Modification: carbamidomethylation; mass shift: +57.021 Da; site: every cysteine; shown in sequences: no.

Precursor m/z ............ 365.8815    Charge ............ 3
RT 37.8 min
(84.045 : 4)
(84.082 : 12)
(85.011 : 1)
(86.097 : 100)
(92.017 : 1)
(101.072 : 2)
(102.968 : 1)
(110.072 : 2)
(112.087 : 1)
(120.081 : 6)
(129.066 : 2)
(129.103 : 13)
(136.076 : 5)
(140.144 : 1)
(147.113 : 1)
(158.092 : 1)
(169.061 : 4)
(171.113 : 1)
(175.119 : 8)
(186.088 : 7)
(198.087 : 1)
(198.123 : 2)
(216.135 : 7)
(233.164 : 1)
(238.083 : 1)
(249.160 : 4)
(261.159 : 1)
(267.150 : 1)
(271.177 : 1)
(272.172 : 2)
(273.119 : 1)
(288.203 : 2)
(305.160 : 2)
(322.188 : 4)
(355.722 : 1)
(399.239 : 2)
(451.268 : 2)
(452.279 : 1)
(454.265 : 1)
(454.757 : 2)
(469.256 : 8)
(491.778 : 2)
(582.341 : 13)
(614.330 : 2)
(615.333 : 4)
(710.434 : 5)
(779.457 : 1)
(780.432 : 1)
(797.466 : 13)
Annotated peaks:
ion	m/z
y1 +R	175.119
y2 +F	322.188
y3 +F	469.256
y4 +I	582.341
y5 +K	710.434
y5(2+)	355.722
y6 +S	797.466
y6(2+)	399.239
y8(2+) +GQ	491.778
b2 +IG	171.113
y1-NH3	158.092
y2-NH3	305.160
y6-H2O	779.457
y7-H2O(2+)	454.265
y7-NH3(2+)	454.757
a3	271.177
int(GQ)	186.088
int(SK-H2O)	198.123
int(SK)	216.135
int(IF-CO)	233.164
int(IF)	261.159
int(GQS)	273.119
imm(Q-NH3)	84.045
imm(K-NH3)	84.082
imm(L/I)	86.097
imm(Q)	101.072
imm(R-NH3)	112.087
imm(F)	120.081
Call: IGQSKIFFR, probability 99%
Molecular formula: C52H82N14O12 | Matched intensity: 80% | Measured neutral mass: 1094.623 Da

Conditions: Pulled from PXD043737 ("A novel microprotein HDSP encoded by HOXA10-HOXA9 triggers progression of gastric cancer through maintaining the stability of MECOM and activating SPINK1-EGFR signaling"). The specimen is from Homo sapiens. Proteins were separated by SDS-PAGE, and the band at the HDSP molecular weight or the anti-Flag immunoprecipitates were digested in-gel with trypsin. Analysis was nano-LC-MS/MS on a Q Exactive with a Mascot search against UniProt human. Digested with trypsin. MS instrument: Q Exactive HF | fragmentation: HCD.